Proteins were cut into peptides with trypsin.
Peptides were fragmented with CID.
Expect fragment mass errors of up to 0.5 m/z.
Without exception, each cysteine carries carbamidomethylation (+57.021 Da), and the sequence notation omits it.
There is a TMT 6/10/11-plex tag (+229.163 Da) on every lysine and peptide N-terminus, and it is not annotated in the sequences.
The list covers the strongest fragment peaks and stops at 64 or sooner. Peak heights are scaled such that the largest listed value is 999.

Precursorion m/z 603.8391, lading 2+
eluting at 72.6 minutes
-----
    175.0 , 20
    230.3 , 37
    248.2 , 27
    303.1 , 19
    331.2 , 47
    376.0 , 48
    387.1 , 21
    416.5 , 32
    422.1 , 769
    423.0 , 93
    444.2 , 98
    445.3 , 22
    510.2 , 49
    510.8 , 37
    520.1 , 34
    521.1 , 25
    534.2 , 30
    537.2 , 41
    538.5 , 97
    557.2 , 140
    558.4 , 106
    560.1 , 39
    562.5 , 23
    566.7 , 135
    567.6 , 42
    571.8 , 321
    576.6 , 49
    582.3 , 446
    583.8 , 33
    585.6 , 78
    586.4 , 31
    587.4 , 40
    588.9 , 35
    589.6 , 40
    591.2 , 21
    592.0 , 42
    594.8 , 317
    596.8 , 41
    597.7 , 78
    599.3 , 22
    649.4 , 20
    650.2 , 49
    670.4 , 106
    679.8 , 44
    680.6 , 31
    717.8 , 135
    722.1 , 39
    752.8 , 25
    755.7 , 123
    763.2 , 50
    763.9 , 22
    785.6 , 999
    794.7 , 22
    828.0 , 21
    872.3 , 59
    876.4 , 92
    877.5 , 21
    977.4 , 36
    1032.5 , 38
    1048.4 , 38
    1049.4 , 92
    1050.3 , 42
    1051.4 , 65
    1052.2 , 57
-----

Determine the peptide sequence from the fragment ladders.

Precursor (2+) at m/z 603.8391: neutral mass 1205.664 Da.

The y ladder begins at 19.018 (water plus a proton) and is read from the C-terminus:
y1 175.0: +156.0 = R
y3 422.1: +247.1 = possibly C(+57.02) + S (order not shown)
y4 537.2: +115.1 = D
y5 650.2: +113.0 = L/I
y6 763.2: +113.0 = L/I
y7 876.4: +113.2 = L/I
Beyond the last y ion, up to the whole peptide (MH+): 330.3 = T with the terminal +229.16

b-ion series, N-terminus onward, starting at 1.007 (a proton):
b1 331.2: +330.2 = T with the terminal +229.16
b2 444.2: +113.0 = L/I
b3 557.2: +113.0 = L/I
b4 670.4: +113.2 = L/I
b5 785.6: +115.2 = D
b7 1032.5: +246.9 = possibly C(+57.02) + S (order not shown)
Remainder from the last b ion to MH+ minus water: 156.2 = R

That gives TLLLD<gap 246.9>R; these steps do not settle the rest. Leu and Ile weigh the same, so both are written L.

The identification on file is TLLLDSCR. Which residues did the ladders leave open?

246.9 Da is SC[+57.0215], whose residues add up to 247.063.
The peptide's calculated mass is 1205.664 Da.

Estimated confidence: 0.99
Explained peaks: 785.6 [b5] | 422.1 [y3] | 594.8 [prec-18^2] | 557.2 [b3] | 670.4 [b4] | 444.2 [b2] | 423.0 [y3 isotope] | 876.4 [y7] | 763.2 [y6] | 650.2 [y5] | 331.2 [b1] | 537.2 [y4] | 1032.5 [b7] | 520.1 [y4-17] | 445.3 [b2 isotope] | 877.5 [y7 isotope] | 175.0 [y1] | 303.1 [a1]